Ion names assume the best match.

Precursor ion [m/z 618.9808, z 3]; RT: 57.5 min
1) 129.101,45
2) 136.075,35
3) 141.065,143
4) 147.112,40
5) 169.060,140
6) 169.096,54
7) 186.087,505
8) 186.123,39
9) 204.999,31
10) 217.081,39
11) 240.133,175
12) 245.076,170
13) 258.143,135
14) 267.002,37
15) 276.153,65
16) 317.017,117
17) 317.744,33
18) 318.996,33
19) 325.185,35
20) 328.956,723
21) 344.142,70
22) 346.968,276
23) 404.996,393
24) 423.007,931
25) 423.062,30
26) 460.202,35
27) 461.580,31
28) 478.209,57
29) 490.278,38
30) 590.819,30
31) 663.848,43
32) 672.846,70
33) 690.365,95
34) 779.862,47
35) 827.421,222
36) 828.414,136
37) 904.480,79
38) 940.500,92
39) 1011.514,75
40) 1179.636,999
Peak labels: y1 +K at 147.112, y2 +E at 276.153, y4 +SD at 478.209, y6 +IV at 690.365, y7 +H at 827.421, y8 +I at 940.500, y11 +PAA at 1179.636, y12++ +F at 663.848, b2 +AN at 186.087, y1-H2O at 129.101, y2-H2O at 258.143, y4-H2O at 460.202, b2-NH3 at 169.060, internal PAA at 240.133, internal VDE at 344.142, internal PAAIH at 490.278
Likeliest peptide: ANVDEFPAAIHIVSDEK, 99%
PTMs: none
Elemental formula: C82H127N21O28
Calculated mass: 1853.9159 Da
Precursor error: +2.5 ppm
Explained intensity: 43%
Cleavages seen: 9 of 16
Protein: Chromosome undetermined scaffold_11, whole genome shotgun sequence (GSPATT00001149001, A0BIC4)
Position in protein: 41-57
Order not fixed by the main ion series: A1-N2, V3-E5, P7-A9, I12-V13, S14-D15

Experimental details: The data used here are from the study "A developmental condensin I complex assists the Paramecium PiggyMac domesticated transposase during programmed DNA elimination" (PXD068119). The sample was taken from Paramecium tetraurelia. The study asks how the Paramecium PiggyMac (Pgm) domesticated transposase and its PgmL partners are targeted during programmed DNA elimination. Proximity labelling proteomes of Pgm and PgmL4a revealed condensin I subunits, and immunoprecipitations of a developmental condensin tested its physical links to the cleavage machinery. Protease for the digest: trypsin. Spectrometer: timsTOF Pro 2.